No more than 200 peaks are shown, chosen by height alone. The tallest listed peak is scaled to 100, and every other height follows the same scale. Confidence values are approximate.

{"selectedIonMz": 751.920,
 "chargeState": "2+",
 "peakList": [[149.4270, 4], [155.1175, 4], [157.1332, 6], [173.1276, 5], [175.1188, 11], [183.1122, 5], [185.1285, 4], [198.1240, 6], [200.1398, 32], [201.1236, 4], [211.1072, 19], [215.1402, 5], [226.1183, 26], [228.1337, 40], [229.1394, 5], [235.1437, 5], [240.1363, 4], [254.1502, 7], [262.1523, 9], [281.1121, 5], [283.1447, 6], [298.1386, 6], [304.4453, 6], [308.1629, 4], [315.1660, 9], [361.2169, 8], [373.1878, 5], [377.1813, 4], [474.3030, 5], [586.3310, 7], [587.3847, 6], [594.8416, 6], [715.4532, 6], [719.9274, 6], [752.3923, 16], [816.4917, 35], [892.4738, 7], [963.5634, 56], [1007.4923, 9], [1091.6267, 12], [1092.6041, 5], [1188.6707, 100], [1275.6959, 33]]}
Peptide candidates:
- NLSPQFTQLLVSR: 0.99
Mods: none; Molecular formula: C67H111N19O20; Calculated mass: 1501.8253 Da; Matched intensity: 82%; Observed mass: 1501.825 Da
What each peak is: {"173.13": "int LS-CO", "175.12": "y1", "183.11": "int LS-H2O", "198.12": "int PQ-CO", "200.14": "a2", "201.12": "int LS", "211.11": "b2-NH3", "226.12": "int PQ", "228.13": "b2", "229.14": "b2 isotope", "262.15": "y2", "298.14": "b3-NH3", "315.17": "b3", "361.22": "y3", "373.19": "int PQF", "377.18": "int QFT", "474.30": "y4", "586.33": "y10-NH3^2", "587.38": "y5", "594.84": "y10^2", "715.45": "y6", "816.49": "y7", "963.56": "y8", "1091.63": "y9", "1188.67": "y10", "1275.70": "y11"}

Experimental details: The sample derives from Homo sapiens. Recorded for this sample: material: cells; extract: streptavidin pull-down of biotinylated proteins. Digestion: trypsin. The mass spectrometer used for acquisition was Q Exactive HF. The software merged each recognised isotope cluster into one peak at charge 1.